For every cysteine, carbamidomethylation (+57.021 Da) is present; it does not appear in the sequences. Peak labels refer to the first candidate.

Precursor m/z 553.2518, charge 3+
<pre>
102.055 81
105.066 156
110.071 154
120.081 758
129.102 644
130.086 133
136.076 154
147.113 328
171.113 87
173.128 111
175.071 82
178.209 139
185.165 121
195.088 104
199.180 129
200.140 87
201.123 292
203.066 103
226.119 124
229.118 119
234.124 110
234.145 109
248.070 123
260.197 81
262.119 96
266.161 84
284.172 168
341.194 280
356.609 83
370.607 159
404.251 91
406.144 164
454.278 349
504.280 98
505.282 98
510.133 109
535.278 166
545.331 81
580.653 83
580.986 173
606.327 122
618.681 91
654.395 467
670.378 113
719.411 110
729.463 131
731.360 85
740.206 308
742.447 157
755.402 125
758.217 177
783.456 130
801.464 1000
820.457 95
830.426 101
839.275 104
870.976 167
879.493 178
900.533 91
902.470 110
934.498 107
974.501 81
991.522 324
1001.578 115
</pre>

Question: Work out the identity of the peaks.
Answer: 147.113: y1; 284.172: y2; 341.194: y3; 454.278: y4; 654.395: y6; 801.464: y7; 900.533: y8; 1001.578: y9; 248.070: b2; 510.133: b4; 758.217: b6; 129.102: y1-H2O; 130.086: y1-NH3; 266.161: y2-H2O; 783.456: y7-H2O; 740.206: b6-H2O; 839.275: b7-H2O; 171.113: int. LG; 173.128: int. TV-CO; 195.088: int. GH; 201.123: int. TV; 110.071: immonium H; 120.081: immonium F

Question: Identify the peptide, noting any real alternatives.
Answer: SCDM[Oxidation]M[Oxidation]TVFTVLGHK, 99%

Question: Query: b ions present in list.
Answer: b2, b4 and b6.

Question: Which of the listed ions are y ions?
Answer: y1, y2, y3, y4, y6, y7, y8 and y9.

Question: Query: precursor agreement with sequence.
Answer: Compared with the calculated m/z (553.2509), the error amounts to +1.6 ppm.

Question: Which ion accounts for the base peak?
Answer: Assignment for m/z 801.464: y7, i.e. the last 7 residues (FTVLGHK), charge 1+.